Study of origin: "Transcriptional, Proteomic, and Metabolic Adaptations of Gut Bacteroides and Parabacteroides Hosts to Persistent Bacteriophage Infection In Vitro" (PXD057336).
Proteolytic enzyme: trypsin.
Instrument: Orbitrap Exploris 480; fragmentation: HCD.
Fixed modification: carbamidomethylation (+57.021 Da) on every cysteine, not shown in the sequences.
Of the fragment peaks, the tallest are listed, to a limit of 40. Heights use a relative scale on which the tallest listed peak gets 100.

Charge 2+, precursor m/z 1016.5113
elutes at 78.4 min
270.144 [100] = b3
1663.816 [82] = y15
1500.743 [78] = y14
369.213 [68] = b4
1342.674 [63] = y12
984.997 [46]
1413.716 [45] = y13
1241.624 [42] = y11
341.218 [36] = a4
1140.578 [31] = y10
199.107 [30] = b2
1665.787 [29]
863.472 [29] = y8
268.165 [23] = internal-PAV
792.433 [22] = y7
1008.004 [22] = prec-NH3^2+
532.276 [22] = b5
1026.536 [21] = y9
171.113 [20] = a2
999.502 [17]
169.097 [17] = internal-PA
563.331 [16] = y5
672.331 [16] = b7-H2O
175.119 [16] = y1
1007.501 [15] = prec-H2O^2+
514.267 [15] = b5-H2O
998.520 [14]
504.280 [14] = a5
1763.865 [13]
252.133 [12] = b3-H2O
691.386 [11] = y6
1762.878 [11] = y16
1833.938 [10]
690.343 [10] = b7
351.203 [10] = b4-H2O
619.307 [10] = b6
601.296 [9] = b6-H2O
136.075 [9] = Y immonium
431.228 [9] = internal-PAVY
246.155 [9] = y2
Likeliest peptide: TPAVYSATTNYATQGFLAR (0.99)
PTMs: none | Formula: C91H138N24O29 | Calculated mass: 2031.0062 Da | Error: +0.9 ppm | Bonds covered: 15 of 18